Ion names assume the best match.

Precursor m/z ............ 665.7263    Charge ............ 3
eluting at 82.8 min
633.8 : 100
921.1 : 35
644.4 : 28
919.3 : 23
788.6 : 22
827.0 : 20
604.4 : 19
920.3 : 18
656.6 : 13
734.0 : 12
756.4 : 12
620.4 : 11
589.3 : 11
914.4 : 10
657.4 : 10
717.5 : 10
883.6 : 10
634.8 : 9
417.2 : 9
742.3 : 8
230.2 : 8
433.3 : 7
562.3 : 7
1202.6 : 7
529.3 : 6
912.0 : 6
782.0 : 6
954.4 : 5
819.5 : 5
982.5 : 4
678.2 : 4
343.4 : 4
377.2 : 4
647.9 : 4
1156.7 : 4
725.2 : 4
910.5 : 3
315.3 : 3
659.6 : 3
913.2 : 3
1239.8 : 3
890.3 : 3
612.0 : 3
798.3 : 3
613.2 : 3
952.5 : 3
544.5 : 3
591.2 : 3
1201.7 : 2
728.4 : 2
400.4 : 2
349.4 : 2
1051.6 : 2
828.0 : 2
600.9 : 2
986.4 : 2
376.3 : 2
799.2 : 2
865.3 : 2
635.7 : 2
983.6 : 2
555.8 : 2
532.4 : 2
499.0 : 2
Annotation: [(376.3, "y1"), (433.3, "y2"), (562.3, "y3"), (788.6, "y5"), (1239.8, "y9"), (620.4, "y9++"), (734.0, "y11++"), (827.0, "y13++"), (400.4, "b2"), (529.3, "b3"), (756.4, "b5"), (952.5, "b7"), (1051.6, "b8"), (604.4, "b9++"), (717.5, "b11++"), (782.0, "b12++"), (315.3, "a1")]
Call: (+229.16)-LGQ(+0.98)QVPVVRPEEGK(+229.16), 0.95
Modifications: a TMT 6/10/11-plex tag on the N-terminus, deamidation on Q3 and a TMT 6/10/11-plex tag on K14
Precursor error: +0.2 ppm
Explained intensity: 27%
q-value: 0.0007
Source protein: peptidylprolyl isomerase (PAPYR_4128, A0ABQ8USL5)
Residues: 360-373
Protein's organism: Paratrimastix pyriformis
Measured neutral mass: 1994.157 Da
Order not fixed by the main ion series: Q4-V5, P6-V7, P10-E11

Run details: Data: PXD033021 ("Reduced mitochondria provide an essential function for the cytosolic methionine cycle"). Species: Paratrimastix pyriformis. Conditions of this sample: material: cells; tmt channels: differential centrifugation subcellular fractions (LOPIT). Digestion of the proteins employed trypsin. MS/MS on Orbitrap Fusion, fragmentation by CID. Fragment m/z values are accurate only to about 0.5.